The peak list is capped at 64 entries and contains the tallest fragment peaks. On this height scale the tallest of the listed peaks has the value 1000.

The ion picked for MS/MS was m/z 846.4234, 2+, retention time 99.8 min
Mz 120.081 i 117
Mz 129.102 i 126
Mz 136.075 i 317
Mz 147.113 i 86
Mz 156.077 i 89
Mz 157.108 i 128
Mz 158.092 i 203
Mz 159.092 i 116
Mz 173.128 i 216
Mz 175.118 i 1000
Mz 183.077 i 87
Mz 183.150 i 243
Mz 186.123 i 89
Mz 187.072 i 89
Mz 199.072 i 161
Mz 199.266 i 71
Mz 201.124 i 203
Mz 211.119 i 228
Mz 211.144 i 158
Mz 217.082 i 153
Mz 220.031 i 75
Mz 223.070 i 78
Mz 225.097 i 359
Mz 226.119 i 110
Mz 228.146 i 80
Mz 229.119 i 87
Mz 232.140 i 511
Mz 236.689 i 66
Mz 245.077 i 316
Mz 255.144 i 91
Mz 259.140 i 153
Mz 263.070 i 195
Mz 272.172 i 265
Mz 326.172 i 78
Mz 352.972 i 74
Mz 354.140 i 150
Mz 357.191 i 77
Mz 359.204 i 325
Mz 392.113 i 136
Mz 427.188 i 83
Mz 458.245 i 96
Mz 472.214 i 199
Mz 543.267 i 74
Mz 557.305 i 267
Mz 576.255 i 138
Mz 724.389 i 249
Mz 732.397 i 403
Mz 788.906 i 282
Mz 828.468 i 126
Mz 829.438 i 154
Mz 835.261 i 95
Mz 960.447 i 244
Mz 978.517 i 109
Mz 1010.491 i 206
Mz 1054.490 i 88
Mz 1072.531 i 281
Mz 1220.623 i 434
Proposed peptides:
  DEARPLYDAATAAATR (confidence 90%)
Formula: C71H114N22O26
Precursor mass error: +2.8 ppm
Matched intensity: 41%
Bonds covered: 6 of 15
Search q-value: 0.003
Taxon: Chlamydomonas reinhardtii
Specificity: one end was not made by the enzyme
Identified fragments: 175.12 y1, 1220.62 y12, 732.40 y8, 136.08 imm Y, 245.08 b2, 788.91 y15++, 724.39 y14++, 960.45 b8, 1010.49 y10, 158.09 y1-NH3, 472.21 b4, 217.08 a2, 259.14 y2-NH3, 157.11 y1-H2O, 357.19 internal EAR

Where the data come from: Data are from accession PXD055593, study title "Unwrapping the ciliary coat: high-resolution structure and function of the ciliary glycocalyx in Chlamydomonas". Species sampled: Chlamydomonas reinhardtii. The study characterises the ciliary glycocalyx of Chlamydomonas reinhardtii, whose main component is the mucin-like glycoprotein FMG1B, using cryo-EM, cryo-ET and proteomics, and compares wild type with fmg1b and fmg1a-fmg1b mutants. The runs deposited here are in-source CID LC-MS/MS analyses of isolated cilia from the wild-type strain, used to identify N-glycosites of FMG1B. Sample conditions: strain: M32; genotype: wild type; material: isolated cilia. Digested with trypsin. Instrument and fragmentation method: Q Exactive HF, HCD.